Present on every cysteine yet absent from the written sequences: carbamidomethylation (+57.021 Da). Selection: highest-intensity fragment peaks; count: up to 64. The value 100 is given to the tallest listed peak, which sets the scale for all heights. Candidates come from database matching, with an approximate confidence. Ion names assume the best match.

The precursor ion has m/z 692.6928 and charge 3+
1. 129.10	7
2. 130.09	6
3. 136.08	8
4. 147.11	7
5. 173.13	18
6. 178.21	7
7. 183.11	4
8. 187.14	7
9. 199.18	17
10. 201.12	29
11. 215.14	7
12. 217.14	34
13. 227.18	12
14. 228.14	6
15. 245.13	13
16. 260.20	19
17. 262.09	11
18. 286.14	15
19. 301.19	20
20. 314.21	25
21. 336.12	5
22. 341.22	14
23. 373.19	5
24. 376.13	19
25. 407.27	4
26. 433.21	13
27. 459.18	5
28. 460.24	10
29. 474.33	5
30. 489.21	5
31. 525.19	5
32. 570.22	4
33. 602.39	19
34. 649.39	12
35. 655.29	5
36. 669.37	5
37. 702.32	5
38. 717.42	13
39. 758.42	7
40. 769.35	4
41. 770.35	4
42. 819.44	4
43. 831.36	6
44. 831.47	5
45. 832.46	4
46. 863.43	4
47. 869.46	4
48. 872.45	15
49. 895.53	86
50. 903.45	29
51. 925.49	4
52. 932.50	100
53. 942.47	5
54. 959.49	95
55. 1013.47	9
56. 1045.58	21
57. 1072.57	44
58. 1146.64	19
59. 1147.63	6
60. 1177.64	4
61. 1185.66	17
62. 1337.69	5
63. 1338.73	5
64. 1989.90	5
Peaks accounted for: 147.11: y1 +K; 260.20: y2 +L; 187.14: y3++ +I; 474.33: y4 +T; 602.39: y6 +GA; 717.42: y7 +D; 831.47: y8 +N; 932.50: y9 +T; 1045.58: y10 +I; 1146.64: y11 +T; 245.13: b2 +MI; 373.19: b3 +Q; 702.32: b7; 831.36: b8 +E; 129.10: y1-H2O; 130.09: y1-NH3; 1013.47: b10-H2O; 217.14: a2; 286.14: internal-GEV; 314.21: internal-VTI
First choice: MIQASNGEVTITNDGATILK [99%]
Elemental formula: C87H150N24O32S
Monoisotopic mass: 2075.0569 Da
Intensity explained: 36%
Backbone bonds with an ion: 14 of 19
Precursor neutral mass: 2075.057 Da

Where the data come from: Species in the dataset: Spodoptera frugiperda and Trichoplusia ni. Conditions of this sample: strain: High Five; material: cells; extract: tryptic peptides, high pH reversed-phase prefractionated; method: MaxQuant Andromeda peak list, HCD FTMS. Peptides were produced with trypsin as the protease. The software merged each recognised isotope cluster into one peak at charge 1.